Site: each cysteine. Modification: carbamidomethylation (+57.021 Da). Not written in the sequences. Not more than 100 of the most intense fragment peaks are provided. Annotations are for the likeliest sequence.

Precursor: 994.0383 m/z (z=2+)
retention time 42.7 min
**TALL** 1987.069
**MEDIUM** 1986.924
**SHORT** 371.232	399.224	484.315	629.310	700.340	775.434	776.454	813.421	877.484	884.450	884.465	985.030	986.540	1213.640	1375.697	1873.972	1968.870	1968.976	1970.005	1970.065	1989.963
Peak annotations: 371.232 (b3+), 484.315 (b4+), 629.310 (y4+), 700.340 (y5+), 775.434 (b6+), 813.421 (y6+), 884.465 (y7+), 985.030 (prec-H2O++), 1375.697 (y11+), 1873.972 (y15+), 1987.069 (prec+)
Leading candidate: IKEIQYTNLALAQYYR - highly likely
Mods: none
Molecular formula: C92H143N23O26
Error: +2.3 ppm
Share of listed intensity explained: 84%
Cleavages seen: 9 of 15
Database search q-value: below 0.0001
Protein: Uncharacterized protein (D1632_14140, A0A3M7LB91)
Location: 4-19
Protein's organism: Chryseobacterium nematophagum

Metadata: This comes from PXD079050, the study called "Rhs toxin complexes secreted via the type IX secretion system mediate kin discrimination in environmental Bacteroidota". Biological source: Chryseobacterium nematophagum. Recorded for this sample: material: culture supernatant (secreted proteins); time: overnight culture; extract: TCA precipitation. Digestion was done with trypsin. Measurements were performed with timsTOF HT as the instrument.